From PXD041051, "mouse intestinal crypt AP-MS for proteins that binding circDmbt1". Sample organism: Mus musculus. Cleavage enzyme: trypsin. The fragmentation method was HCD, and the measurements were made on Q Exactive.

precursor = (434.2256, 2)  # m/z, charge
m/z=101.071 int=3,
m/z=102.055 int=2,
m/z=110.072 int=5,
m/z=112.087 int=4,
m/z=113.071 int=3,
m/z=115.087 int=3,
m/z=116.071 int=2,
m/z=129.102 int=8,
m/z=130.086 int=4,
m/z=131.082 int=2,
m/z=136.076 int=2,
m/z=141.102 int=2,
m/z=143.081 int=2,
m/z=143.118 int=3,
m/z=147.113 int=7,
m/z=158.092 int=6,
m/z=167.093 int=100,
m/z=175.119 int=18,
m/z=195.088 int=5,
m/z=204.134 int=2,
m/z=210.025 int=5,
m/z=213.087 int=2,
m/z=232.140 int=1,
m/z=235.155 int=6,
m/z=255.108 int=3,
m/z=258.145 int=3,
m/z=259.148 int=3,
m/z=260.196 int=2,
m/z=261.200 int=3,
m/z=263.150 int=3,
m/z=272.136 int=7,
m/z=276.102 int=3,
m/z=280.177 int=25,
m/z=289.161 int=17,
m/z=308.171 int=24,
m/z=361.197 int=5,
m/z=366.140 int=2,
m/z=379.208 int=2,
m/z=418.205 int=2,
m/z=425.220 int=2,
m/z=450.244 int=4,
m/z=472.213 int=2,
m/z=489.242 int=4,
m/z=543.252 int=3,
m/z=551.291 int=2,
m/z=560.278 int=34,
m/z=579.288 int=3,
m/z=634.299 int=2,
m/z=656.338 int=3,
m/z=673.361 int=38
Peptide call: H(+57.02)LAAENR
Confidence in the match: likely, 65%
Next best: (+57.02)-HLAAENR (unlikely, 25%)
Same sequence; the site is what is uncertain.
From protein: Myosin-9 (Myh9, Q8VDD5)
Position in protein: 861-867
Protein's organism: Mus musculus
Neutral mass: 866.437 Da
Fragment annotation for the leading candidate:
102.055	Imm-E
110.072	Imm-H
112.087	Imm-R-NH3
115.087	AA-CO internal
143.081	AA internal
158.092	y1-NH3
167.093	a1
175.119	y1
272.136	y2-NH3
280.177	a2
289.161	y2
308.171	b2
361.197	b3-H2O
379.208	b3
418.205	y3
425.220	parent-H2O++
450.244	b4
472.213	y4-NH3
489.242	y4
543.252	y5-NH3
551.291	a5
560.278	y5
579.288	b5
656.338	y6-NH3
673.361	y6